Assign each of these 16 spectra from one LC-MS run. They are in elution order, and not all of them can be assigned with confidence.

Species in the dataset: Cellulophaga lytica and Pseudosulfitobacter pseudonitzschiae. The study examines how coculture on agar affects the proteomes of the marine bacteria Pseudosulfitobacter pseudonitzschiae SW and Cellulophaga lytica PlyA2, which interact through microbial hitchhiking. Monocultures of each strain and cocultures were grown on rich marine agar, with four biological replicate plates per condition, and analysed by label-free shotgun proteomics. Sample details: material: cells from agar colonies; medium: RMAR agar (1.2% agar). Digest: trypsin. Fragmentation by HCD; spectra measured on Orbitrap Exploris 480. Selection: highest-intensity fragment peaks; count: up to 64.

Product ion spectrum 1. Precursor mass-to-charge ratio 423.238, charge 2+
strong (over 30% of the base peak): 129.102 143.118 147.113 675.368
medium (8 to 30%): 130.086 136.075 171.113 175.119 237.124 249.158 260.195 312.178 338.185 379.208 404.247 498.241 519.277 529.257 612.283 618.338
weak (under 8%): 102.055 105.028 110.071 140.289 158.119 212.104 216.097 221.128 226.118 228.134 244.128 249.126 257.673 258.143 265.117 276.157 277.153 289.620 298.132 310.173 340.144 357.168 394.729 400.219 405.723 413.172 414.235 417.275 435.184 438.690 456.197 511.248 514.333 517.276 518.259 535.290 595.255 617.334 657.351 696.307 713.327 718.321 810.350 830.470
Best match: none found

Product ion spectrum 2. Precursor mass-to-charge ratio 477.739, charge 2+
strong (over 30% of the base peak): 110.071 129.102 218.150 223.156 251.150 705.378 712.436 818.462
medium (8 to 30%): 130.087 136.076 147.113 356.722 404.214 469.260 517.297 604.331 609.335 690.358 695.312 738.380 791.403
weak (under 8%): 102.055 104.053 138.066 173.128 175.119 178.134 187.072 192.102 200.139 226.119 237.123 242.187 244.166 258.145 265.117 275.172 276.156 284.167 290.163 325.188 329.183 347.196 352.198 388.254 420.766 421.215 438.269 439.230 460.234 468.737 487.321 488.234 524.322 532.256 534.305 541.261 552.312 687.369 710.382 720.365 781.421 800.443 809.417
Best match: YTSATFHK
Est. probability: 40%
Matched peaks: 110.071 = imm. H; 129.102 = y(1)-H2O; 130.087 = y(1)-NH3; 136.076 = imm. Y; 147.113 = y(1); 237.123 = a(2); 265.117 = b(2); 284.167 = y(2); 468.737 = p-H2O++; 690.358 = y(6); 791.403 = y(7)
Probably mixed in: HLTSIGEAK (2+, m/z 478.26): 218.150 = y(2); 251.150 = b(2); 352.198 = b(3); 404.214 = y(4); 439.230 = b(4); 517.297 = y(5); 552.312 = b(5); 604.331 = y(6); 609.335 = b(6); 705.378 = y(7); 738.380 = b(7); 809.417 = b(8); 818.462 = y(8)

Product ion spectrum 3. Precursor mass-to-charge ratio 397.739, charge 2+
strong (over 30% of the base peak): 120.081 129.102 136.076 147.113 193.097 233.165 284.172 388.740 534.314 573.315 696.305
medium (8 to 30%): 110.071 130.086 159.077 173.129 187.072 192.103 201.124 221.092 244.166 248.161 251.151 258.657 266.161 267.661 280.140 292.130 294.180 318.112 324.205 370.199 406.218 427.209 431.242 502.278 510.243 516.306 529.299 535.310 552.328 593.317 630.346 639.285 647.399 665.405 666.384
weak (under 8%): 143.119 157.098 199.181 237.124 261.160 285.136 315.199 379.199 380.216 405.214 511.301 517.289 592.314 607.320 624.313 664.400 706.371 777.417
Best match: no reliable match

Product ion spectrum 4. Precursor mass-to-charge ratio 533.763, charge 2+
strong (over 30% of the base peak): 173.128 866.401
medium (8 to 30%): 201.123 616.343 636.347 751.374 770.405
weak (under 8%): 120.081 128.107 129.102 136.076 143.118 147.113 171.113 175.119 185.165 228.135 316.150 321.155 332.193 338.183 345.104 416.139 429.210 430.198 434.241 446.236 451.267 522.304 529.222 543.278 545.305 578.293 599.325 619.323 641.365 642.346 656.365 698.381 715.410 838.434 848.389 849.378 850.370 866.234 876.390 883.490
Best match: unassigned
Part of the spectrum fits: AGVLKGDEIVAVNGQK (3+, m/z 533.30): 147.113 = y(1); 228.135 = b(3); 332.193 = y(3); 446.236 = y(4); 545.305 = y(5); 616.343 = y(6); 641.365 = b(7); 715.410 = y(7); 770.405 = b(8); 883.490 = b(9)

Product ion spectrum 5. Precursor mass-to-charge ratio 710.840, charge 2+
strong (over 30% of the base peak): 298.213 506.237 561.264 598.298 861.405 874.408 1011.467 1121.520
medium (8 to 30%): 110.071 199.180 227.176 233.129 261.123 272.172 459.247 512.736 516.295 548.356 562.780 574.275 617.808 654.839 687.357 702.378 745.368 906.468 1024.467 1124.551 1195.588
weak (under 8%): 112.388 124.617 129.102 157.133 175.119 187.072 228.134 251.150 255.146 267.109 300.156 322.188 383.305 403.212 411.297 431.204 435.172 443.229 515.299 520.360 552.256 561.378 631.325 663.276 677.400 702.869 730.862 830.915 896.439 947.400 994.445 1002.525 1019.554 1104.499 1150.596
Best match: not identified
Part of the spectrum fits: LLALHENDLMPR (2+, m/z 711.38): 175.119 = y(1); 227.176 = b(2); 272.172 = y(2); 298.213 = b(3); 403.212 = y(3); 411.297 = b(4); 516.295 = y(4); 548.356 = b(5); 631.325 = y(5); 677.400 = b(6); 745.368 = y(6); 874.408 = y(7); 906.468 = b(8); 1011.467 = y(8); 1019.554 = b(9); 1124.551 = y(9); 1150.596 = b(10); 1195.588 = y(10)

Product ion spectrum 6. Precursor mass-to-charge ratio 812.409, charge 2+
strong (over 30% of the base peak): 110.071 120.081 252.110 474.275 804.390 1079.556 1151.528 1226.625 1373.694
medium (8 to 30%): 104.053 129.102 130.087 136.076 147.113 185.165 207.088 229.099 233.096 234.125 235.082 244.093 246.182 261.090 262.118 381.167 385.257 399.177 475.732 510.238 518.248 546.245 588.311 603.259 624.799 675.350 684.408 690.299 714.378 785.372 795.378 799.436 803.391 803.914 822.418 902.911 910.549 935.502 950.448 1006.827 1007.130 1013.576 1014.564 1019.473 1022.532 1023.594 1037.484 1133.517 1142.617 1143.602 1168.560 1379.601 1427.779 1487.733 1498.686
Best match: AGDVISPFYDPMIAK
Est. probability: 25%
Matched peaks: 104.053 = imm. M; 120.081 = imm. F; 129.102 = y(1)-H2O; 130.087 = y(1)-NH3; 136.076 = imm. Y; 147.113 = y(1); 244.093 = b(3); 803.391 = p-H2O++; 950.448 = b(9); 1151.528 = y(10)-NH3; 1168.560 = y(10)

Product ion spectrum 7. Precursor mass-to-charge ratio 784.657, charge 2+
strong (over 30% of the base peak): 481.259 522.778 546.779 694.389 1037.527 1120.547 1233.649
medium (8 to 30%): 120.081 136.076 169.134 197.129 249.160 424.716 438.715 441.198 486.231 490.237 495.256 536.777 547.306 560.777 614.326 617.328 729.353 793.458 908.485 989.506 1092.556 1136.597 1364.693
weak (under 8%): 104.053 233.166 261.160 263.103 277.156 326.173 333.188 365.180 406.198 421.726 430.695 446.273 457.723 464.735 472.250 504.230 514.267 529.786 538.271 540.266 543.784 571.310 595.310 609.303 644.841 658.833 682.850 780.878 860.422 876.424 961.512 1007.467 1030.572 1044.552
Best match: unidentified

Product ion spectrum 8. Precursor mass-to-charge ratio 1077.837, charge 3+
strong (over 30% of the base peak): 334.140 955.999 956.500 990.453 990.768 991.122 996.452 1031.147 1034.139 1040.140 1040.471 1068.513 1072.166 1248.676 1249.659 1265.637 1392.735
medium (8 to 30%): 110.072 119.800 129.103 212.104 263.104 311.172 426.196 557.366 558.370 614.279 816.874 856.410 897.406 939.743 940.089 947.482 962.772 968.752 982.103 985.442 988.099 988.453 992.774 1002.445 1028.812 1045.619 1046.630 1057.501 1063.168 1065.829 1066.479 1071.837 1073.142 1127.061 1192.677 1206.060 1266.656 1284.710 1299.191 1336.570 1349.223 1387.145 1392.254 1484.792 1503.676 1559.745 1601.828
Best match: no peptide assigned

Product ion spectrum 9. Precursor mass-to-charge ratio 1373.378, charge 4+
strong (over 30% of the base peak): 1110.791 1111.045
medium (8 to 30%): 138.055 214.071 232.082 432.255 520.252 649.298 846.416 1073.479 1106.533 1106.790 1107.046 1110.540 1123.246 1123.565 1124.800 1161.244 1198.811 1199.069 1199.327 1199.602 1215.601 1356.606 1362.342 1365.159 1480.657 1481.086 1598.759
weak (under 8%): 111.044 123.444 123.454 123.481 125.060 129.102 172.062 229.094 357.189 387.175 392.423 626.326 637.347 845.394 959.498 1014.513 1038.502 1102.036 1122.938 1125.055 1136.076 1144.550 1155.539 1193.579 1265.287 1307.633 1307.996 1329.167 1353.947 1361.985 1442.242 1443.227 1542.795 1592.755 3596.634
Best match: no reliable match

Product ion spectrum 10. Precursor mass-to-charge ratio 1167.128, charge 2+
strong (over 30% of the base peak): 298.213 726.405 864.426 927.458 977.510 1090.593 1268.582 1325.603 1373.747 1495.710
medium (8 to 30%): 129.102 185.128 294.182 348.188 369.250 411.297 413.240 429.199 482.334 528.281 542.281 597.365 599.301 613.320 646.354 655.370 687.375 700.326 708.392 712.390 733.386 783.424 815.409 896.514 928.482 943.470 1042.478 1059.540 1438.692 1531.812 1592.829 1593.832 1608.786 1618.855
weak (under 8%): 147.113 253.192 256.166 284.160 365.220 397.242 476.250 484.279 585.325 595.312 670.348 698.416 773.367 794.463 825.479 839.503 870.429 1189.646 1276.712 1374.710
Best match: unidentified

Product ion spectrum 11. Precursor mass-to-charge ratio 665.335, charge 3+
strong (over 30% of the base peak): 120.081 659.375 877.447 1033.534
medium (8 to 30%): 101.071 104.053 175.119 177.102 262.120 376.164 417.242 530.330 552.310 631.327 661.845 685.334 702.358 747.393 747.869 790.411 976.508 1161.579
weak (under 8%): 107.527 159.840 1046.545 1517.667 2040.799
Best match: none found

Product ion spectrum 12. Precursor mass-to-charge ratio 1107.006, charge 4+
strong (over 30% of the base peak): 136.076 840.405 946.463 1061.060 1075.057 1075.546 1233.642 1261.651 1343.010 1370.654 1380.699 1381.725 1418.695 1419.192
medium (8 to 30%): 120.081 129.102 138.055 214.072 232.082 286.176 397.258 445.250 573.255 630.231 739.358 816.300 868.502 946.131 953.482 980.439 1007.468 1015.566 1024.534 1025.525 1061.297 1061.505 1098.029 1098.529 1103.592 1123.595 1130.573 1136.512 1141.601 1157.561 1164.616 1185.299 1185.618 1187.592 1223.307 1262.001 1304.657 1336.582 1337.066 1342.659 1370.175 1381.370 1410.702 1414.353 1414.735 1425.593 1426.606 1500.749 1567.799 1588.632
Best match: no peptide assigned

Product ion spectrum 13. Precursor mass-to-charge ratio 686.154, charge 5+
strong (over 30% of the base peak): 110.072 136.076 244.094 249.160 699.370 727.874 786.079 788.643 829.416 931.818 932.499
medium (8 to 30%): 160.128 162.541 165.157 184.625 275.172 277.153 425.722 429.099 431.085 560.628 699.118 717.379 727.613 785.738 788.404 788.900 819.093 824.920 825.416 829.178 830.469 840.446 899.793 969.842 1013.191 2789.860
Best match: IYNENPLEVAKEFEAHGIEYLHLVDLDGAK
Est. probability: 90%
Mods: none; Source protein: 1-(5-phosphoribosyl)-5-[(5-phosphoribosylamino)methylideneamino] imidazole-4-carboxamide isomerase (hisA, F0RCN9); Residues: 27-56; Residues whose order the peaks leave open: I1-Y2, N3-E4, P6-V9, A10-A15, H16-H22, V24-L26, G28-K30
Matched peaks: 110.072 = imm. H; 136.076 = imm. Y; 244.094 = internal NE; 249.160 = a(2); 275.172 = y(3); 277.153 = b(2); 560.628 = y(15)+++; 699.370 = y(7)-H2O; 717.379 = y(7); 785.738 = y(21)+++; 786.079 = y(21)+++ M+1; 830.469 = y(8); 840.446 = y(15)++; 931.818 = y(25)+++; 969.842 = y(26)+++; 1013.191 = b(26)+++

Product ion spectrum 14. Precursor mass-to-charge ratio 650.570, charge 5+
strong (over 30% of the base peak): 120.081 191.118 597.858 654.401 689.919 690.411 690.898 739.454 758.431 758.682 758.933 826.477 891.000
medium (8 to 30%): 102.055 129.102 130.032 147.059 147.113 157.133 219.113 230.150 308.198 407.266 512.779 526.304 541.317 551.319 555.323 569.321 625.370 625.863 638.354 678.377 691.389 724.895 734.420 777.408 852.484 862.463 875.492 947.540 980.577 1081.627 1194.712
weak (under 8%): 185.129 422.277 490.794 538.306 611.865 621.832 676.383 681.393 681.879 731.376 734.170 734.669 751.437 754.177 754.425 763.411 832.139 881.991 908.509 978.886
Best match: no confident match

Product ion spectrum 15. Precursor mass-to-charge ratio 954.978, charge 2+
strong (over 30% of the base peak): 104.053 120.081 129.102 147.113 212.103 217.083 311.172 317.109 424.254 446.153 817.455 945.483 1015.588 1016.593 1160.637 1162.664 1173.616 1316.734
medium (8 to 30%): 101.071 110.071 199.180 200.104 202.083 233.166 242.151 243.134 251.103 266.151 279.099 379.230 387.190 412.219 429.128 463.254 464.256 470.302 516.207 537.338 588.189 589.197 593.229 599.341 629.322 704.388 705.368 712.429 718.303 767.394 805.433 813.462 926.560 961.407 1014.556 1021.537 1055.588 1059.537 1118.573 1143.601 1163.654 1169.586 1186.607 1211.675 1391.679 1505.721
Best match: SNDEFGVETILDKLLES
Est. probability: 90%
Mods: none; Source protein: Cof-like hydrolase (Celly_2401, F0RH14); Residues: 249-265; Residues whose order the peaks leave open: S1-N2, G6-V7, E8-I10, D12-S17
Matched peaks: 120.081 = imm. F; 202.083 = b(2); 217.083 = y(2)-H2O; 317.109 = b(3); 387.190 = internal GVET; 429.128 = b(4)-NH3; 446.153 = b(4); 470.302 = internal ILDK; 593.229 = b(5); 704.388 = y(6); 817.455 = y(7); 961.407 = b(9)-H2O; 1014.556 = y(9)-NH3; 1143.601 = y(10)-NH3; 1160.637 = y(10); 1316.734 = y(12)

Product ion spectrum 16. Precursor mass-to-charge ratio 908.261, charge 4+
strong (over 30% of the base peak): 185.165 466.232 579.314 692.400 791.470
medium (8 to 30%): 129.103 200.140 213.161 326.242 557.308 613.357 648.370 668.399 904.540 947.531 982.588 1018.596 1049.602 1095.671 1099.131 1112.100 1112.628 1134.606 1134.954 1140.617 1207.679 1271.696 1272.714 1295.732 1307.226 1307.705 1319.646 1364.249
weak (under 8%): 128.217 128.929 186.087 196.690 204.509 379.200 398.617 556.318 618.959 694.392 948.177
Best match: not identified